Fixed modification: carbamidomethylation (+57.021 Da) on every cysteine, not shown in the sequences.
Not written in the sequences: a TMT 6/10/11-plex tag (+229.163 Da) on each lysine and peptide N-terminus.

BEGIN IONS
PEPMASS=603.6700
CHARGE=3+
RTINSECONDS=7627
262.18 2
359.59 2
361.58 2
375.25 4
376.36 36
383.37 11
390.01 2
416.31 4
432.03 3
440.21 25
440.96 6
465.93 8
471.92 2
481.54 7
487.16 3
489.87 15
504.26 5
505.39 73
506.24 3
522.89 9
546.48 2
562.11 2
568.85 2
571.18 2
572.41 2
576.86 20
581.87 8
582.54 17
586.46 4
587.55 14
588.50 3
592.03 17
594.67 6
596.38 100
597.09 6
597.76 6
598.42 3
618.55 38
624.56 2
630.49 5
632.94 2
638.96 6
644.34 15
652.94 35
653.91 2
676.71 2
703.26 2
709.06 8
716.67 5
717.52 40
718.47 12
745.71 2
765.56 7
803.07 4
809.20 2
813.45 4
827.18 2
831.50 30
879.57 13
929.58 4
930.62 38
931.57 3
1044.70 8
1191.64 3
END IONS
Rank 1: VEMEIVNM[+15.9949]LEK
Estimated confidence: 99%
Modifications: oxidation on M8
Chemical formula: C73[13C]8H139N15[15N]2O24S2
Mass error: +2.9 ppm
Share of listed intensity explained: 70%
Bond coverage: 7 of 10
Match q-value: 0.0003
Protein match: Tropomodulin-1 (Tmod1, P49813)
Precursor neutral mass: 1807.988 Da
Annotated peaks:
b8²⁺	596.38
y2	505.39
b10²⁺	717.52
b6	930.62
y3	618.55
y1	376.36
b9²⁺	652.94
b5	831.50
y5²⁺	440.21
y6²⁺	489.87
b8-H2O²⁺	587.55
y5	879.57
y4²⁺	383.37
b7²⁺	522.89
b6²⁺	465.93
b7	1044.70
y4	765.56
b5²⁺	416.31
b8	1191.64
y2 iso1	506.24
b6 iso1	931.57
y7²⁺	546.48

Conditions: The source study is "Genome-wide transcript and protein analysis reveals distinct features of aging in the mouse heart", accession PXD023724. Species of origin: Mus musculus. Recorded for this sample: strain: Diversity Outbred; material: heart; mixed in run: 10 mice of ages 6, 12 and 18 months, both sexes. Proteolysis: trypsin. Spectra were recorded on Orbitrap Fusion using CID fragmentation. Expect fragment mass errors of up to 0.5 m/z.